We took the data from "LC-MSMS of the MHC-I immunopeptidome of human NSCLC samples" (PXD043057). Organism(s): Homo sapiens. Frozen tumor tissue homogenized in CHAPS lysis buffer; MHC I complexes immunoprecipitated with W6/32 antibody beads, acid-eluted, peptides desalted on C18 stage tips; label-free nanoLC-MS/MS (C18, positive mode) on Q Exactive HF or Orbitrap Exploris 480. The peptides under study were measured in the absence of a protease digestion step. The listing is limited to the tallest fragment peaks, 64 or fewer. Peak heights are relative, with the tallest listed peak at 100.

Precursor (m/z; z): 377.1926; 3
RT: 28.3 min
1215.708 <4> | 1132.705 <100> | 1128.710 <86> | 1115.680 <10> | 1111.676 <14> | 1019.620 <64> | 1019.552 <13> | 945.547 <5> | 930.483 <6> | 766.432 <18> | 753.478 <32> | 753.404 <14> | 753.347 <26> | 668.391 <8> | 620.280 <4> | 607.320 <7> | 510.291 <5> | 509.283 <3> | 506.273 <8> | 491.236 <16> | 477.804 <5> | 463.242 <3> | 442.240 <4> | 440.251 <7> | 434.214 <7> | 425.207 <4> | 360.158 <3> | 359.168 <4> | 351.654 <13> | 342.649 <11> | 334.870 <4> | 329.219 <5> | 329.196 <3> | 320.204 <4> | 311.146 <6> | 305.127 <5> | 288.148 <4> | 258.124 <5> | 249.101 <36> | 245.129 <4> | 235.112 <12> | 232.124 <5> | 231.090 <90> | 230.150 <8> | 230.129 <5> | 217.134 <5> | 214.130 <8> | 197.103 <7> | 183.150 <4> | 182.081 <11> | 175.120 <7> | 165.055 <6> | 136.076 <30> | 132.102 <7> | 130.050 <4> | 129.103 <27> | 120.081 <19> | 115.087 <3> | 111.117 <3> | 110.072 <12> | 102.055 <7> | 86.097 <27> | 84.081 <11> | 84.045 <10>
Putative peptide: GRYGGETKVY
Chance of being right: 90%
Other candidates: none found
Chemical formula: C50H76N14O16
Matched intensity: 14%
From protein: Serine/arginine-rich splicing factor 7 (SRSF7, Q16629)
Taxon: Homo sapiens
Stretches of unproven order: G1-R2, Y3-G4, T7-V9
Fragment assignments:
1215.708 <4> <?> | 1132.705 <100> <?> | 1128.710 <86> <?> | 1115.680 <10> <?> | 1111.676 <14> <?> | 1019.620 <64> <?> | 1019.552 <13> <?> | 945.547 <5> <?> | 930.483 <6> <b9-18> | 766.432 <18> <?> | 753.478 <32> <?> | 753.404 <14> <?> | 753.347 <26> <?> | 668.391 <8> <?> | 620.280 <4> <b6> | 607.320 <7> <?> | 510.291 <5> <y4> | 509.283 <3> <?> | 506.273 <8> <?> | 491.236 <16> <b5> | 477.804 <5> <?> | 463.242 <3> <a5> | 442.240 <4> <?> | 440.251 <7> <?> | 434.214 <7> <b4> | 425.207 <4> <?> | 360.158 <3> <?> | 359.168 <4> <?> | 351.654 <13> <?> | 342.649 <11> <?> | 334.870 <4> <?> | 329.219 <5> <?> | 329.196 <3> <?> | 320.204 <4> <?> | 311.146 <6> <?> | 305.127 <5> <?> | 288.148 <4> <?> | 258.124 <5> <?> | 249.101 <36> <?> | 245.129 <4> <?> | 235.112 <12> <?> | 232.124 <5> <?> | 231.090 <90> <?> | 230.150 <8> <?> | 230.129 <5> <?> | 217.134 <5> <?> | 214.130 <8> <b2> | 197.103 <7> <b2-17> | 183.150 <4> <?> | 182.081 <11> <y1> | 175.120 <7> <?> | 165.055 <6> <?> | 136.076 <30> <imm. Y> | 132.102 <7> <?> | 130.050 <4> <?> | 129.103 <27> <?> | 120.081 <19> <?> | 115.087 <3> <?> | 111.117 <3> <?> | 110.072 <12> <?> | 102.055 <7> <imm. E> | 86.097 <27> <?> | 84.081 <11> <imm. K-17> | 84.045 <10> <imm. E-18>